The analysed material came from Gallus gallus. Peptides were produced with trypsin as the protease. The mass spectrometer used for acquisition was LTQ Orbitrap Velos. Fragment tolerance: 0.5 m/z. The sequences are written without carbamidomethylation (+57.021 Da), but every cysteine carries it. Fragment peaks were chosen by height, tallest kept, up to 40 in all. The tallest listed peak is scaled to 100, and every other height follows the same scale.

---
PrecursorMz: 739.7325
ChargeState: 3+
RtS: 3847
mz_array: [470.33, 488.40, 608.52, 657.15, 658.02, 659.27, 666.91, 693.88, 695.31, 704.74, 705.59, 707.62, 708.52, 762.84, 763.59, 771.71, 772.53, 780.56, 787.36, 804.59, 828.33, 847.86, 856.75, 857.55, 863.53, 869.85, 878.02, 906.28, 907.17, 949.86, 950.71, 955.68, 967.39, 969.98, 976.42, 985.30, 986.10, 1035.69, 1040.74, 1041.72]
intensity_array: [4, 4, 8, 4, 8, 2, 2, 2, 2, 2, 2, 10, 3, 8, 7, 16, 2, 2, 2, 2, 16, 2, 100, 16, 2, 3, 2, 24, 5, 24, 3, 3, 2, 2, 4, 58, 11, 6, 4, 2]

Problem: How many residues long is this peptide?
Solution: Length: 21 residues.

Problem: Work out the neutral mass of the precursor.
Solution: 2216.176 Da. Working: subtract the proton mass 1.00728 from the m/z, then multiply by 3.

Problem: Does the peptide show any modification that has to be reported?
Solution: No.

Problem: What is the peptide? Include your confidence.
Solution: FTASVGIQVVGDDLTVTNPKR (99%)

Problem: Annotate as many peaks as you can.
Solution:
| m/z | ion |
|---|---|
| 608.52 | y11++ |
| 658.02 | y12++ |
| 707.62 | y13++ |
| 771.71 | y14++ |
| 787.36 | b8-NH3 |
| 828.33 | y15++ |
| 856.75 | y16++ |
| 906.28 | y17++ |
| 949.86 | y18++ |
| 985.30 | y19++ |
| 1035.69 | y20++ |

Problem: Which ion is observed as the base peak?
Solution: Ion: y16++. m/z: 856.75. Corresponds to the last 16 residues (GIQVVGDDLTVTNPKR), charge 2+.

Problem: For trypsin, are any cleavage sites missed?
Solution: Yes, 1: after K20.

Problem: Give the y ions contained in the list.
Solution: y11, y12, y13, y14, y15, y16, y17, y18, y19 and y20.